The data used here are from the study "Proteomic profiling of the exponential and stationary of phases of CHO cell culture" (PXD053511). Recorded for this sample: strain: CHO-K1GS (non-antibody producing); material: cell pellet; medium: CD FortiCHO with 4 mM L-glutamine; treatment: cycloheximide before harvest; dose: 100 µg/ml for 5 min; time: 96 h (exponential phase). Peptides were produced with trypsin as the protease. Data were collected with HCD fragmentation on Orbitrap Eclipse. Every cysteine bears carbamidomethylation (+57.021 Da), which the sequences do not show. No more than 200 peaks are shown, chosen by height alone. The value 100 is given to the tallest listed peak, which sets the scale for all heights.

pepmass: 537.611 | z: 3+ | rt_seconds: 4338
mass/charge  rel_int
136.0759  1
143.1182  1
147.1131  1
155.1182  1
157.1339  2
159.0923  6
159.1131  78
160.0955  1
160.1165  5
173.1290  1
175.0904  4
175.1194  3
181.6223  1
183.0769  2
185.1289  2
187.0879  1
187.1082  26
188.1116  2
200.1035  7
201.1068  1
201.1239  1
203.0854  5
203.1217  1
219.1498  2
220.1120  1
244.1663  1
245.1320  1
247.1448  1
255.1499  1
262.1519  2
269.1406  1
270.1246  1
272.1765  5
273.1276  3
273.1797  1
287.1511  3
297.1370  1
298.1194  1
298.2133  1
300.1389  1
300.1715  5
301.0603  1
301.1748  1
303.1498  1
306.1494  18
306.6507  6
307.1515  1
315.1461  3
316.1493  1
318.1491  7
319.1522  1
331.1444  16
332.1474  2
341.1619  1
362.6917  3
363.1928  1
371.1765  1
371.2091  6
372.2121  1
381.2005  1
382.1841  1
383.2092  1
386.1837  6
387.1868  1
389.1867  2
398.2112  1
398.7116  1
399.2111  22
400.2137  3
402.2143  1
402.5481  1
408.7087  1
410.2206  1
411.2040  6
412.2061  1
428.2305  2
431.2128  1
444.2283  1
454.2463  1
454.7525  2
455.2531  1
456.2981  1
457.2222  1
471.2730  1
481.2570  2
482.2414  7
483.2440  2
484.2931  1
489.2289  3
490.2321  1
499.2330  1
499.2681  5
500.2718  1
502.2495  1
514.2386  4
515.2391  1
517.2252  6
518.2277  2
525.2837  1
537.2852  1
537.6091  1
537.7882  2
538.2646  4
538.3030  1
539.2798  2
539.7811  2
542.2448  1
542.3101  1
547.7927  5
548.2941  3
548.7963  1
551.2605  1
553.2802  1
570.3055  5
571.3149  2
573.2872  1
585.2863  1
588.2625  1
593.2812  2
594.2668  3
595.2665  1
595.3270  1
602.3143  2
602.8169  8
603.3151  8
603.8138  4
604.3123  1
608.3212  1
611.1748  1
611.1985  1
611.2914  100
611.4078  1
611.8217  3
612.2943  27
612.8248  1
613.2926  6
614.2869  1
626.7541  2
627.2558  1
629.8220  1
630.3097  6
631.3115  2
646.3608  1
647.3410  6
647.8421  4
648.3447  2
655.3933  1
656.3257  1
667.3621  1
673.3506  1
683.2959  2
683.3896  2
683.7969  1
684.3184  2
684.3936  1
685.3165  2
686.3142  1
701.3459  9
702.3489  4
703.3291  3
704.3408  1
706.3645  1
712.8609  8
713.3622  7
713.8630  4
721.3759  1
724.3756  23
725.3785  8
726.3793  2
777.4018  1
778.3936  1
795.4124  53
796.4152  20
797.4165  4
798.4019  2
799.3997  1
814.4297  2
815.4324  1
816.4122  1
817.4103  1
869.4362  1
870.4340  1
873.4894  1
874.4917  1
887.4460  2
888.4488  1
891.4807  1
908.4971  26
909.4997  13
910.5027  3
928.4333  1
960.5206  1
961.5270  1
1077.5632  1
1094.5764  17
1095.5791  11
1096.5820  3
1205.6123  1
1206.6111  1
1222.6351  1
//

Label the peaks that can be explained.
y1 = 175.1194 | y2 = 262.1519 | y3 = 399.2111 | y4 = 514.2386 | y5 = 611.2914 | y5++ = 306.1494 | y6 = 724.3756 | y6++ = 362.6917 | y7 = 795.4124 | y7++ = 398.2112 | y8 = 908.4971 | y8++ = 454.7525 | y9 = 1094.5764 | y9++ = 547.7927 | y10 = 1222.6351 | y10++ = 611.8217 | y11++ = 647.3410 | y12++ = 712.8609 | b2 = 187.1082 | b3 = 318.1491 | b4 = 389.1867 | b6 = 703.3291 | b7 = 816.4122 | b8 = 887.4460 | y3-H2O = 381.2005 | y3-NH3 = 382.1841 | y5-H2O = 593.2812 | y5-NH3 = 594.2668 | y6-H2O = 706.3645 | y7-H2O = 777.4018 | y7-NH3 = 778.3936 | y9-NH3++ = 539.2798 | y10-NH3 = 1205.6123 | y10-H2O++ = 602.8169 | b3-H2O = 300.1389 | b4-H2O = 371.1765 | b5-H2O = 499.2330 | b6-H2O = 685.3165 | b7-H2O = 798.4019 | b8-H2O = 869.4362 | a2 = 159.1131 | parent+++ = 537.6091 | int(LA-CO) = 157.1339 | int(MA-CO) = 175.0904 | int(LA) = 185.1289 | int(AQ) = 200.1035 | int(MA) = 203.0854 | int(WL-CO) = 272.1765 | int(QW-CO) = 287.1511 | int(LAI) = 298.2133 | int(WL) = 300.1715 | int(QW) = 315.1461 | int(MAQ) = 331.1444 | int(WLA) = 371.2091 | int(AQW) = 386.1837 | int(QWL) = 428.2305 | int(WLAI) = 484.2931 | int(AQWL) = 499.2681 | int(MAQW) = 517.2252 | Imm-W = 159.0923 | Imm-W iso1 = 160.0955 | a2 iso1 = 160.1165 | b2 iso1 = 188.1116 | int(AQ) iso1 = 201.1068 | int(WL-CO) iso1 = 273.1797 | int(WL) iso1 = 301.1748 | y5++ iso1 = 306.6507 | y5++ iso2 = 307.1515 | int(QW) iso1 = 316.1493 | b3 iso1 = 319.1522 | int(MAQ) iso1 = 332.1474 | y6++ iso1 = 363.1928 | int(WLA) iso1 = 372.2121 | int(AQW) iso1 = 387.1868 | y7++ iso1 = 398.7116 | y3 iso1 = 400.2137 | y8++ iso1 = 455.2531 | int(AQWL) iso1 = 500.2718 | y4 iso1 = 515.2391 | int(MAQW) iso1 = 518.2277 | y9-NH3++ iso1 = 539.7811 | y9++ iso1 = 548.2941 | y9++ iso2 = 548.7963 | y5-NH3 iso1 = 595.2665 | y10-H2O++ iso1 = 603.3151 | y10-H2O++ iso2 = 603.8138 | y10-H2O++ iso3 = 604.3123 | y5 iso1 = 612.2943 | y5 iso2 = 613.2926 | y11++ iso1 = 647.8421 | y11++ iso2 = 648.3447 | b6-H2O iso1 = 686.3142 | y12++ iso1 = 713.3622 | y12++ iso2 = 713.8630 | y6 iso1 = 725.3785 | y6 iso2 = 726.3793 | y7 iso1 = 796.4152 | y7 iso2 = 797.4165 | b7-H2O iso1 = 799.3997 | b7 iso1 = 817.4103 | b8-H2O iso1 = 870.4340 | b8 iso1 = 888.4488 | y8 iso1 = 909.4997 | y8 iso2 = 910.5027 | y9 iso1 = 1095.5791 | y9 iso2 = 1096.5820 | y10-NH3 iso1 = 1206.6111

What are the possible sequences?
* SVMAQWLAIPDHSR: 0.99

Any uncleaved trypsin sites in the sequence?
No site was missed.

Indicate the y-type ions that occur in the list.
y1, y2, y3, y4, y5, y6, y7, y8, y9, y10, y11 and y12.

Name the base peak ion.
For m/z 611.2914, the assignment is y5: the last 5 residues (PDHSR), charge 1+.

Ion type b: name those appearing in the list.
b2, b3, b4, b6, b7 and b8.